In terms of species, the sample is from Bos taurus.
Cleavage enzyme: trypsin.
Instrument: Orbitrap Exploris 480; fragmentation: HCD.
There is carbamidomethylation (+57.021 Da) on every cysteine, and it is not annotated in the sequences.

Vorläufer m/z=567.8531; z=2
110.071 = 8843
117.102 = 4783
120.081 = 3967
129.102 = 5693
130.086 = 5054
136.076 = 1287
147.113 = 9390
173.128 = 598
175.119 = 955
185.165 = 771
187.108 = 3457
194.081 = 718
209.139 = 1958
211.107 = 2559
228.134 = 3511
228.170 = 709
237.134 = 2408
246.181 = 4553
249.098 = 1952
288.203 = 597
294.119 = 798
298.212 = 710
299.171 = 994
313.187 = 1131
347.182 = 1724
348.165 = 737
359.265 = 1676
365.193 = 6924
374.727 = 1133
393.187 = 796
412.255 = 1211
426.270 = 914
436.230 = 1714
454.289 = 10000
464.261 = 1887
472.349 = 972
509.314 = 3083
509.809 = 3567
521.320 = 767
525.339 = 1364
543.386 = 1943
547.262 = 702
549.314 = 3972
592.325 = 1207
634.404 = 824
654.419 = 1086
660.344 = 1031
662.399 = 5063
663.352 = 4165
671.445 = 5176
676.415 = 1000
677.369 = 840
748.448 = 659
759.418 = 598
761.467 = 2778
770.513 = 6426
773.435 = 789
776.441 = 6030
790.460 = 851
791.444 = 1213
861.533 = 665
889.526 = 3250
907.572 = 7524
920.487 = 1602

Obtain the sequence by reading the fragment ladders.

The precursor appears at m/z 567.8531 with charge 2+; its neutral mass is 1133.692 Da.

Beginning at water plus a proton (19.018), read the y ions from the C-terminus:
y1 147.113: +128.095 = K
y2 246.181: +99.068 = V
y3 359.265: +113.084 = L/I
y4 472.349: +113.084 = L/I
y5 543.386: +71.037 = A
y6 671.445: +128.059 = Q
y7 770.513: +99.068 = V
y8 907.572: +137.059 = H
From: last y ion; to: whole peptide (MH+); difference: 227.13 = a gap that may be A + R, or L/I + N, or Q + V (this step gives no order)

Start at 1.007 (a proton) and follow the b series from the N-terminus:
b2 228.134: +227.127 = a gap that may be A + R, or L/I + N, or Q + V (this step gives no order)
b3 365.193: +137.059 = H
b4 464.261: +99.068 = V
b5 592.325: +128.064 = Q
b6 663.352: +71.027 = A
b7 776.441: +113.089 = L/I
b8 889.526: +113.085 = L/I
Interval from the last b ion to the full peptide (MH+ less H2O): 227.16 = a gap that may be K + V (this step gives no order)

Combined: [gap 227.127]HVQALLVK. These steps give only the mass of each gap. L stands for leucine or isoleucine, which have the same mass.

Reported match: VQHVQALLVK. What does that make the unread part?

Gap 227.127 -> VQ (227.127)
The whole peptide comes to 1133.692 Da, against 1133.692 measured.

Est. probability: 0.99
Labelled peaks: [(110.071, "immonium H"), (129.102, "y1-H2O"), (130.086, "y1-NH3"), (147.113, "y1"), (209.139, "internal HV-CO"), (211.107, "b2-NH3"), (228.134, "b2"), (228.170, "y2-H2O"), (237.134, "internal HV"), (246.181, "y2"), (298.212, "internal ALL"), (299.171, "internal VQA"), (313.187, "internal QAL"), (347.182, "b3-H2O"), (348.165, "b3-NH3"), (359.265, "y3"), (365.193, "b3"), (412.255, "internal VQAL"), (426.270, "internal QALL"), (436.230, "internal HVQA"), (454.289, "y8²⁺"), (464.261, "b4"), (472.349, "y4"), (509.809, "y9-NH3²⁺"), (543.386, "y5"), (592.325, "b5"), (654.419, "y6-NH3"), (663.352, "b6"), (671.445, "y6"), (748.448, "a7"), (759.418, "b7-NH3"), (770.513, "y7"), (776.441, "b7"), (861.533, "a8"), (889.526, "b8"), (907.572, "y8")]